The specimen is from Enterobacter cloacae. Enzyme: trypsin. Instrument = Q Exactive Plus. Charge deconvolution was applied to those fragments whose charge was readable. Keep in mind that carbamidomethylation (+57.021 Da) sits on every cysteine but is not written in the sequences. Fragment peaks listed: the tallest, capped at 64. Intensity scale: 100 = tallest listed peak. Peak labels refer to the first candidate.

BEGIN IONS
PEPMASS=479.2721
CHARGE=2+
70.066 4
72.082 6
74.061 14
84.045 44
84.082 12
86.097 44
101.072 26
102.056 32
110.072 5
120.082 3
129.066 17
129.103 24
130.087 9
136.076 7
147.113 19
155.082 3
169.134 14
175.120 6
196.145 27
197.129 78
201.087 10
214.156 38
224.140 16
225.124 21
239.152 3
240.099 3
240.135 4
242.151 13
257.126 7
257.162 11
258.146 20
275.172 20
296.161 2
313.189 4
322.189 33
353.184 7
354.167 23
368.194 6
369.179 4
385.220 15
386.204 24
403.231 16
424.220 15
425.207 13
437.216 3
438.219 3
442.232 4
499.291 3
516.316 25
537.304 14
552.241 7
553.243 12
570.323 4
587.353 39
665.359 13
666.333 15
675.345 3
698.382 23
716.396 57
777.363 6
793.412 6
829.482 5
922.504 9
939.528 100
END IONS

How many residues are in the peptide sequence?
The peptide is 8 residues long.

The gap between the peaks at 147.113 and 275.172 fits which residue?
That is a gap of 128.059, so it matches glutamine (Q) (residue mass 128.059).

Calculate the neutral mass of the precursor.
956.530 Da = 2 × (m/z − 1.00728).

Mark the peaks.
y1 +K 147.113
y2 +Q 275.172
y3 +Q 403.231
y4 +L 516.316
y5 +A 587.353
y6 +E 716.396
y7 +I 829.482
b2 +QI 242.151
b4 +EA 442.232
y1-H2O 129.103
y1-NH3 130.087
y2-H2O 257.162
y2-NH3 258.146
y3-H2O 385.220
y3-NH3 386.204
y4-NH3 499.291
y5-NH3 570.323
y6-H2O 698.382
b2-H2O 224.140
b2-NH3 225.124
b3-H2O 353.184
b3-NH3 354.167
b4-H2O 424.220
b4-NH3 425.207
b5-H2O 537.304
b6-H2O 665.359
a1 101.072
a2 214.156
int(EA) 201.087
int(QQ) 257.126
int(ALQ) 313.189
imm. E-H2O 84.045
imm. K-NH3 84.082
imm. L/I 86.097
imm. E 102.056

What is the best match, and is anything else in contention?
QIEALQQK - 99%